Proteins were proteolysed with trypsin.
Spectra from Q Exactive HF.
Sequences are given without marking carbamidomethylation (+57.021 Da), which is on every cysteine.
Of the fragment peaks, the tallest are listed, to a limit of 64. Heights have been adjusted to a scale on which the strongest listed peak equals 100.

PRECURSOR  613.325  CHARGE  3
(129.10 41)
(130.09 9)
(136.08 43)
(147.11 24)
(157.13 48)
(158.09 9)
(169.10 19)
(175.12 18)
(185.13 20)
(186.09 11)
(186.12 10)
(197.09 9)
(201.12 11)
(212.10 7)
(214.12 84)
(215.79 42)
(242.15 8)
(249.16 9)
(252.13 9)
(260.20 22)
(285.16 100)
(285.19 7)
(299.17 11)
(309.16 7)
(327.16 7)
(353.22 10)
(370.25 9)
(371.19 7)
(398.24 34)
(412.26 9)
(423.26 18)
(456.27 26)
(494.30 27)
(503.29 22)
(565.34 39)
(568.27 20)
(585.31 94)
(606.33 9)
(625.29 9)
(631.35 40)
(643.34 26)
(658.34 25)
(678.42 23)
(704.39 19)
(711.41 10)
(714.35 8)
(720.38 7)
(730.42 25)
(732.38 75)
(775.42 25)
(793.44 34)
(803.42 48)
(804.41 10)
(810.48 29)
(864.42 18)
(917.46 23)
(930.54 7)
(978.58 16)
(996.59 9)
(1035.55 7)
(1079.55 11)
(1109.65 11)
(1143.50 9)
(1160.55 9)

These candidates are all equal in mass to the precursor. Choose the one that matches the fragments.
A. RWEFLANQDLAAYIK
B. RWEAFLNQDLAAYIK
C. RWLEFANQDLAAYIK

Which one? C, RWLEFANQDLAAYIK.

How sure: firm
Peak annotations: 129.10 is y1-H2O; 130.09 is y1-NH3; 136.08 is Imm-Y; 147.11 is y1; 260.20 is y2; 371.19 is int DLAA; 423.26 is y3; 456.27 is b3; 494.30 is y4; 565.34 is y5; 585.31 is b4; 678.42 is y6; 704.39 is a5; 732.38 is b5; 775.42 is y7-H2O; 793.44 is y7; 803.42 is b6; 917.46 is b7; 1035.55 is y9; 1160.55 is b9
Apparently also in the isolation window: NVIRLDVVSLVQGTGIR/3 at m/z 613.70, with 175.12 is y1; 214.12 is b2; 503.29 is y5; 631.35 is y6; 711.41 is b6; 730.42 is y7; 930.54 is y9; 996.59 is b9